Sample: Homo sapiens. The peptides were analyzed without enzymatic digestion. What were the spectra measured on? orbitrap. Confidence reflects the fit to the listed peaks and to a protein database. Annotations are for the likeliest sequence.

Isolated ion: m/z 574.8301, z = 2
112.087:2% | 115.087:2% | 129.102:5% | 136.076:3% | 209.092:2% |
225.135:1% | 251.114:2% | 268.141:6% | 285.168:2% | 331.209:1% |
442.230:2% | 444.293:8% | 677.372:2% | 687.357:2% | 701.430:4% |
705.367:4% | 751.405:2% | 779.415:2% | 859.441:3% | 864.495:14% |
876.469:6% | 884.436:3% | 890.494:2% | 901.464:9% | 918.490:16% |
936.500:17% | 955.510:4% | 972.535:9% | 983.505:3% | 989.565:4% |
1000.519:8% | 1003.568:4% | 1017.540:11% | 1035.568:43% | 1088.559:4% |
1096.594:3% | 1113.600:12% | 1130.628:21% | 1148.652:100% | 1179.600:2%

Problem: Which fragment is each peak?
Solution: y4 444.293 | y6 +KE 701.430 | y7 +Y 864.495 | b2 +QR 285.168 | b5 +YKE 705.367 | b7 +GR 918.490 | y8-NH3 1003.568 | b2-NH3 268.141 | b5-H2O 687.357 | b7-NH3 901.464 | a5 677.372 | a7 890.494 | precursor 1148.652 | immonium R-NH3 112.087 | immonium Y 136.076

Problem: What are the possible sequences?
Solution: {"QRYKEGRVI": 0.99}

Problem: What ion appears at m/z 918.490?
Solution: m/z 918.490 = b7; the first 7 residues (QRYKEGR), charge 1+.

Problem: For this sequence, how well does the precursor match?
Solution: Calculated m/z: 574.8304; error: -0.5 ppm.

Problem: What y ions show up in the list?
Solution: y4, y6 and y7.

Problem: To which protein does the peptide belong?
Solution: Protein yippee-like 5 (YPEL5, P62699), residues 92 to 100.